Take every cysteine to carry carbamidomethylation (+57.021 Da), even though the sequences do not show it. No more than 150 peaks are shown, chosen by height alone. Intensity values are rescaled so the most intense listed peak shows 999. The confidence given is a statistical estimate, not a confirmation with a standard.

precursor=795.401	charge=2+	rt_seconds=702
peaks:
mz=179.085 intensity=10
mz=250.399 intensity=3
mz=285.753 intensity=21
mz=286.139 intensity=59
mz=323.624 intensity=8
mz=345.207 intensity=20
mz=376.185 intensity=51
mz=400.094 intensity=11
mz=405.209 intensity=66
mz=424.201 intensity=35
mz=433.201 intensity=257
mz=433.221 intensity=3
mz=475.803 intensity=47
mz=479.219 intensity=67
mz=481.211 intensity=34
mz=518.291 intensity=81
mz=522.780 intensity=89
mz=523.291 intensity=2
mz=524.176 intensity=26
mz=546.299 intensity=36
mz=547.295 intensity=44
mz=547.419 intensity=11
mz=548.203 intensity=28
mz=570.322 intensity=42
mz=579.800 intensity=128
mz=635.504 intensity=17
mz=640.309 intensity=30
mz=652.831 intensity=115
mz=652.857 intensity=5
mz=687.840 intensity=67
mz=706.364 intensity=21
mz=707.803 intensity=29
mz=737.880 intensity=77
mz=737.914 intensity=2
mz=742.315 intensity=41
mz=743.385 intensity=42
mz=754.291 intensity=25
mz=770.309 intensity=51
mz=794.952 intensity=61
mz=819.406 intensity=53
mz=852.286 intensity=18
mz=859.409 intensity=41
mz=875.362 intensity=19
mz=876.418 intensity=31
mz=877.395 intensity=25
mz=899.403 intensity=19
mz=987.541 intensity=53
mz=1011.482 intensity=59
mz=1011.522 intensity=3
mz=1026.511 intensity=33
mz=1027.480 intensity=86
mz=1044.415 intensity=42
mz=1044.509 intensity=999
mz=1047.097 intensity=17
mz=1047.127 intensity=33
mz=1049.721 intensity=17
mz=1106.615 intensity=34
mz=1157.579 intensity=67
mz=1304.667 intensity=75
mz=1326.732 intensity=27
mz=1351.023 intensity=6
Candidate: DAVFIPAGWDNEKK, 99%
PTMs: none
Chemical formula: C73H108N18O22
Bonds covered: 7 of 13
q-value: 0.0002
Protein's organism: Mus musculus
Residues the ladder does not order: A2-V3, P6-A7, W9-D10, N11-K14
Annotated peaks: 518.291 = y4, 819.406 = y6, 876.418 = y7, 1044.509 = y9, 1157.579 = y10, 1304.667 = y11, 652.831 = y11++, 737.880 = y13++, 286.139 = b3, 433.201 = b4, 546.299 = b5, 859.409 = y7-NH3, 1026.511 = y9-H2O, 1027.480 = y9-NH3, 405.209 = a4

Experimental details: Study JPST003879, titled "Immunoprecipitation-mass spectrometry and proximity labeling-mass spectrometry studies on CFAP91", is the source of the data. The sample is from Mus musculus. enzyme=trypsin.